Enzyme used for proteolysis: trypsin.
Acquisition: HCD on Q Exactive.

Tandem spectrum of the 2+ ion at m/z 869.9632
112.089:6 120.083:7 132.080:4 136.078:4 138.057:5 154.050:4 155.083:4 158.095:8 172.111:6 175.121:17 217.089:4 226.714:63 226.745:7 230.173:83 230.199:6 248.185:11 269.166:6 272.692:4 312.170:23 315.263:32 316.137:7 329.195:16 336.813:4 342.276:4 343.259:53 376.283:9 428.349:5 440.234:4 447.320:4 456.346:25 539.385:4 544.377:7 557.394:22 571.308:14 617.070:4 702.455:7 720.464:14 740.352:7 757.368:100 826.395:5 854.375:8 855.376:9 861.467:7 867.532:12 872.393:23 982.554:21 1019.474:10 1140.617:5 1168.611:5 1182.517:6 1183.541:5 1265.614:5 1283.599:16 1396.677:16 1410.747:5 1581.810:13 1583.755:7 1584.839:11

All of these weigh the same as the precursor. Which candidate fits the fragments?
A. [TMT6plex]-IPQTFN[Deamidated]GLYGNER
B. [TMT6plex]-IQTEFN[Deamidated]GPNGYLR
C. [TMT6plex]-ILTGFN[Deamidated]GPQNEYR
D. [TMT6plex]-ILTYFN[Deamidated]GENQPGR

[TMT6plex]-ILTYFN[Deamidated]GENQPGR, listed as D. Matches among the b and y ions: 3 for A, 3 for B, 7 for C and 17 for D.

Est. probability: 99%
Assignments:
m/z 112.089: immonium R-17
m/z 120.083: immonium F
m/z 136.078: immonium Y
m/z 155.083: internal-PG
m/z 158.095: y1-17
m/z 175.121: y1
m/z 230.173: intact tag
m/z 312.170: y3-17
m/z 315.263: a1
m/z 329.195: y3
m/z 343.259: b1
m/z 428.349: a2
m/z 440.234: y4-17
m/z 456.346: b2
m/z 539.385: b3-18
m/z 557.394: b3
m/z 571.308: y5
m/z 702.455: b4-18
m/z 720.464: b4
m/z 740.352: y7-17
m/z 757.368: y7
m/z 854.375: y8-18
m/z 855.376: y8-17
m/z 861.467: prec-17(2+)
m/z 867.532: b5
m/z 872.393: y8
m/z 982.554: b6
m/z 1019.474: y9
m/z 1140.617: a8
m/z 1168.611: b8
m/z 1182.517: y10
m/z 1265.614: b9-17
m/z 1283.599: y11
m/z 1396.677: y12
m/z 1410.747: b10